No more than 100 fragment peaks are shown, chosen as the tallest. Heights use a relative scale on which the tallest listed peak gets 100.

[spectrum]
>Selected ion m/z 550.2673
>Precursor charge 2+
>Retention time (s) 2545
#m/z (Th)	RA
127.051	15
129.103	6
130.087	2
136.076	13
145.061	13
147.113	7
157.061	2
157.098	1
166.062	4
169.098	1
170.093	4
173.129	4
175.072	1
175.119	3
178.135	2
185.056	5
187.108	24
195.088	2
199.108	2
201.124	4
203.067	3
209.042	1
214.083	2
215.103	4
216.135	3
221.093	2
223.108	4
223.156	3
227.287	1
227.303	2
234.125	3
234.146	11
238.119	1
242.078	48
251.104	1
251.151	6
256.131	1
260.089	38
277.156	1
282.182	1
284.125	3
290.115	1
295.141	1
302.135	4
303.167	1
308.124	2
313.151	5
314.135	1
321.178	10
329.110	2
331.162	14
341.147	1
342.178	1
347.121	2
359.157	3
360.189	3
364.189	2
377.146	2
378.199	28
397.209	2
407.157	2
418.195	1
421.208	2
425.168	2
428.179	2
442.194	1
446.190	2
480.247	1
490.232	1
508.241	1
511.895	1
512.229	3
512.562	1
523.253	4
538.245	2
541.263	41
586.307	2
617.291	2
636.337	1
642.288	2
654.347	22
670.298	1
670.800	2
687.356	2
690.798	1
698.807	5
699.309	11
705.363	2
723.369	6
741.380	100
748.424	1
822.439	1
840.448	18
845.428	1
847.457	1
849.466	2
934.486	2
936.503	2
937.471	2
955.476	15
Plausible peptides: {"GSDVSLYGSSK": "confident"}
Molecular formula: C46H74N12O19
Monoisotopic mass: 1098.5193 Da
Precursor error: +0.7 ppm
From protein: GDP-mannose 3,5-epimerase (At5g28840, Q93VR3)
Protein's organism: Arabidopsis thaliana
Precursor neutral mass: 1098.520 Da
Fragment ions:
ion	m/z
y1	147.113
y2	234.146
y3	321.178
y4	378.199
y5	541.263
y6	654.347
y7	741.380
y8	840.448
y9	955.476
b2	145.061
b3	260.089
b4	359.157
b5	446.190
y1-H2O	129.103
y1-NH3	130.087
y2-H2O	216.135
y3-H2O	303.167
y4-H2O	360.189
y5-H2O	523.253
y6-H2O	636.337
y7-H2O	723.369
y8-H2O	822.439
y9-H2O	937.471
b2-H2O	127.051
b3-H2O	242.078
b4-H2O	341.147
b5-H2O	428.179
a4	331.162
a5	418.195
int SS-H2O	157.061
int VS-H2O	169.098
int SL-CO	173.129
int SS	175.072
int SD-H2O	185.056
int VS	187.108
int SL	201.124
int SD	203.067
int DV	215.103
int YG	221.093
int LY	277.156
int SDV-H2O	284.125
int YGS-H2O	290.115
int SDV	302.135
int YGS	308.124
int SLY	364.189
int SLYG	421.208
Imm-Y	136.076

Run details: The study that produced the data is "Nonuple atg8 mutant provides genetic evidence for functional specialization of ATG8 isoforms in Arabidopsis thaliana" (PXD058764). Species of origin: Arabidopsis thaliana. Digestion was done with trypsin. Precursors were fragmented using HCD; instrument: Orbitrap Exploris 480.